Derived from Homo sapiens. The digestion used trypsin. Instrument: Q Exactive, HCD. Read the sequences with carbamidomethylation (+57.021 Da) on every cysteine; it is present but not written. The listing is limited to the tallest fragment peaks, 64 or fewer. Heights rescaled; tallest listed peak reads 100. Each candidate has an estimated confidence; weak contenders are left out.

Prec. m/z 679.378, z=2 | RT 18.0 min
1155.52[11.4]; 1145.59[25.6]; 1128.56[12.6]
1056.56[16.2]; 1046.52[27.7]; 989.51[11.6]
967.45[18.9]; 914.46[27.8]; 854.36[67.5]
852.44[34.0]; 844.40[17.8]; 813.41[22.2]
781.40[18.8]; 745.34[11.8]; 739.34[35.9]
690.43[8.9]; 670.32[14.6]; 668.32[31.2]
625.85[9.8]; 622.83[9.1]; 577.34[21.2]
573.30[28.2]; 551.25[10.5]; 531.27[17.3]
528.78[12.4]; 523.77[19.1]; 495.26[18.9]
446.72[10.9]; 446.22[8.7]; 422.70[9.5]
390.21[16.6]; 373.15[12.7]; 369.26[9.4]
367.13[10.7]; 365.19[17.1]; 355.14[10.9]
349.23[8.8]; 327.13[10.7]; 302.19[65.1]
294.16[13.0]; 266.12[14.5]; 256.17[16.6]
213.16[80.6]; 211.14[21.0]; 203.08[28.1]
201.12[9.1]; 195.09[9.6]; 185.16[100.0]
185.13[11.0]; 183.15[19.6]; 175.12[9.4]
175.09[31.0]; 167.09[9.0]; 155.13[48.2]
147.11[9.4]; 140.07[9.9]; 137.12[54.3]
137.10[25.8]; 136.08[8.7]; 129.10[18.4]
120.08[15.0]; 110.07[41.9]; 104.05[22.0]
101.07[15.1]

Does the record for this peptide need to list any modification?
Yes - a heavy SILAC label on K12.

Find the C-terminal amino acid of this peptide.
The residue is lysine (K).

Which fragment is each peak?
155.13 = y1 +K(+8); 302.19 = y2 +F; 531.27 = y4 +ND; 668.32 = y5 +H; 781.40 = y6 +I; 852.44 = y7 +A; 989.51 = y8 +H; 495.26 = y8^2; 1046.52 = y9 +G; 523.77 = y9^2; 1145.59 = y10 +V; 573.30 = y10^2; 622.83 = y11^2 +V; 213.16 = b2 +IV; 577.34 = b6; 690.43 = b7 +I; 1056.56 = b10 +HND; 528.78 = b10^2; 137.12 = y1-18; 1128.56 = y10-17; 185.16 = a2; 167.09 = internal GH-28; 185.13 = internal AI; 195.09 = internal GH; 266.12 = internal GHA; 294.16 = internal VGH; 365.19 = internal IHN; 367.13 = internal HND; 110.07 = H immonium; 120.08 = F immonium

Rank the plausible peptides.
IVVGHAIHNDFK(+8) (prob. 0.99)

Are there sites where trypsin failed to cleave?
No, none.

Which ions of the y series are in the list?
y1, y2, y4, y5, y6, y7, y8, y9, y10 and y11.

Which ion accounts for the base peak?
The signal at m/z 185.16 is annotated a2: the first 2 residues (IV), charge 1+, minus CO.

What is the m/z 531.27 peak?
m/z 531.27 is due to y4, that is, the last 4 residues (NDFK), charge 1+.